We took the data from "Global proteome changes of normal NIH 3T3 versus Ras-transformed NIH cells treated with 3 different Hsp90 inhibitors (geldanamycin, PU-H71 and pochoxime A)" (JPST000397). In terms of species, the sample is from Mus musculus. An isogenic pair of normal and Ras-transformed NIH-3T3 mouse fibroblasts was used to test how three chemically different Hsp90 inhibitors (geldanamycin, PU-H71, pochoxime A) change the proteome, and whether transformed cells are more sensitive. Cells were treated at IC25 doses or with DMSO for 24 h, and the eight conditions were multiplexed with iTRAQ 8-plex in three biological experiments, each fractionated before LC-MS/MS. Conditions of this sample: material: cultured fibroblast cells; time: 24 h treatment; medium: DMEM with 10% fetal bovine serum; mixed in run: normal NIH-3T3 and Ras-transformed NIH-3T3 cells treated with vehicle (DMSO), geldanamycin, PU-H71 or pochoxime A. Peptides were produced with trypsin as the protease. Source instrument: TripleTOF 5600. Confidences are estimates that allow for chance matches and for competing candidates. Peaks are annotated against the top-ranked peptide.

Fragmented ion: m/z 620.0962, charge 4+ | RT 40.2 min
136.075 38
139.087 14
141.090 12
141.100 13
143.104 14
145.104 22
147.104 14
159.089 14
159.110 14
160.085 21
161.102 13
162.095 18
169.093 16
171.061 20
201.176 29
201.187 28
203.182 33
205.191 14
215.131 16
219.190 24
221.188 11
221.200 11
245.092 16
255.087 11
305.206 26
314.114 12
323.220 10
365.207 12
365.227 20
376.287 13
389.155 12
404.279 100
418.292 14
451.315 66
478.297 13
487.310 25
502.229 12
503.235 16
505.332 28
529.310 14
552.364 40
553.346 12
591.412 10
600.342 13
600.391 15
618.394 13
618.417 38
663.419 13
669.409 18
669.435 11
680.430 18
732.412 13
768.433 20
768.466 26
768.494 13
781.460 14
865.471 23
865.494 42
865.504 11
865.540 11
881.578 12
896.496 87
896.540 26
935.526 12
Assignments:
- 451.32: y1
- 552.36: y2
- 680.43: y3
- 669.41: y10 2+
- 404.28: b1
- 505.33: b2
- 618.42: b3
- 896.50: b5
- 487.31: b2-H2O
- 600.39: b3-H2O
- 376.29: a1
- 136.08: imm. Y
Putative IDs:
1. (+304.21)-VTLYDPM(+15.99)SGILTSVQTK(+304.21) (confidence 0.99)
Calculated mass: 2476.3708 Da
Explained intensity: 36%
Bonds covered: 8 of 16
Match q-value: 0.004
Protein match: E3 ubiquitin-protein ligase NEDD4 (Nedd4, P46935)
Location: 105-121
Organism: Mus musculus
Neutral mass: 2476.356 Da
Order not fixed by the main ion series: Y4-D5, P6-M7, S8-V14